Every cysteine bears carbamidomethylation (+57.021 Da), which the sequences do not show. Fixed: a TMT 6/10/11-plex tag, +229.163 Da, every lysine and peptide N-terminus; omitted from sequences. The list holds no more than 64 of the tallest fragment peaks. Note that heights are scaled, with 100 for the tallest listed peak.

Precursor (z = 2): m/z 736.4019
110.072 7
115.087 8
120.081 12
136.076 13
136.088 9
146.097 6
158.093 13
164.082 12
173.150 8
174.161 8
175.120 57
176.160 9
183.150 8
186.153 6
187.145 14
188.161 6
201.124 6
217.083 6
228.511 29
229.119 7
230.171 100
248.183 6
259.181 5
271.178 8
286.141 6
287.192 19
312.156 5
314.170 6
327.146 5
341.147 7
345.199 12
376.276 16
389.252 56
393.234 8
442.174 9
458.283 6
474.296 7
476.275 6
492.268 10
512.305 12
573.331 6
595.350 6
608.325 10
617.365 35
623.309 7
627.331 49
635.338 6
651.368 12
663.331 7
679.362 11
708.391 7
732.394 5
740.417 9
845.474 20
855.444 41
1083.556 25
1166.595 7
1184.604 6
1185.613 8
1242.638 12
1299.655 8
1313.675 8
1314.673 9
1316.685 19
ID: GPQDIDLDTIR (confident)
Formula: C60[13C]4H107N16[15N]O22 | Theoretical neutral mass: 1470.7881 Da | Precursor mass error: +0.8 ppm | Bonds covered: 8 of 10 | From protein: Mitochondrial inner membrane i-AAA protease supercomplex subunit MGR1 (MGR1, P25573) | Location: 355-365 | Species: Saccharomyces cerevisiae | Precursor neutral mass: 1470.789 Da | Residues whose order the peaks leave open: P2-Q3, L7-D8
Assignments:
230.171 tag ion
175.120 y(1)
389.252 y(3)
627.331 b(4)
855.444 b(6)
617.365 y(5)
1083.556 b(8)
845.474 y(7)
287.192 b(1)
158.093 y(1)-NH3
512.305 b(3)
740.417 b(5)
1185.613 y(10)
271.178 y(2)-NH3
341.147 internal-PQD
1166.595 b(9)-H2O
229.119 internal-DI
1184.604 b(9)
201.124 internal-DI-CO
217.083 internal-DT
732.394 y(6)

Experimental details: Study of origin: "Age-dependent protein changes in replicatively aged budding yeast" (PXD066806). Species sampled: Saccharomyces cerevisiae. The sample: strain: BY4743 (diploid); material: isolated nuclei. Proteins were digested with trypsin. What were the spectra measured on? Q Exactive.